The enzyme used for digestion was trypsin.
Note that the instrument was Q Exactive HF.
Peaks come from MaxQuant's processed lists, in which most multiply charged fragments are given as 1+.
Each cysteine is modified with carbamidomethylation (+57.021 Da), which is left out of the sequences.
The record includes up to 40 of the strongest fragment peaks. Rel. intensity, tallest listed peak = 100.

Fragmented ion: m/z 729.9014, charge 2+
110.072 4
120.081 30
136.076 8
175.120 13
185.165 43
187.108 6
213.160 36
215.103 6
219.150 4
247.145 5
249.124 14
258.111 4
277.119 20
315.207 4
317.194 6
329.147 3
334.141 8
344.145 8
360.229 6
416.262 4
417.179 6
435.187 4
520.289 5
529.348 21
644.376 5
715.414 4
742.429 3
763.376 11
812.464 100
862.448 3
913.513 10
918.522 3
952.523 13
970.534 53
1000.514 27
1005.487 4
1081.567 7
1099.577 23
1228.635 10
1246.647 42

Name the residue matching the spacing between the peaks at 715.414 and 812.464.
The two peaks differ by 97.050; this matches proline (P), residue mass 97.053.

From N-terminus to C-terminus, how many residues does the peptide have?
Length: 14 residues.

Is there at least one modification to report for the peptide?
The answer is no.

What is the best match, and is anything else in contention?
IVFEGTPADLVAAR
Confidence in the match: secure
Could also be: none

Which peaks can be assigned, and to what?
812.464 = y8 | 970.534 = y10 | 185.165 = a2 | 1246.647 = y12 | 213.160 = b2 | 120.081 = imm F | 1099.577 = y11 | 529.348 = y5 | 277.119 = internal-FE | 249.124 = internal-FE-CO | 952.523 = y10-H2O | 175.120 = y1 | 1228.635 = y12-H2O | 913.513 = y9 | 334.141 = internal-FEG | 1081.567 = y11-H2O | 360.229 = b3 | 317.194 = y3 | 644.376 = y6 | 247.145 = internal-VF | 435.187 = internal-FEGT | 715.414 = y7 | 219.150 = internal-VF-CO | 416.262 = y4

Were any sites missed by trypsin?
None were missed.

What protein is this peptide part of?
UvrABC system protein A (uvrA2, A0ABY3Z1G7), residues 769 to 782.

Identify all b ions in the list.
b2 and b3.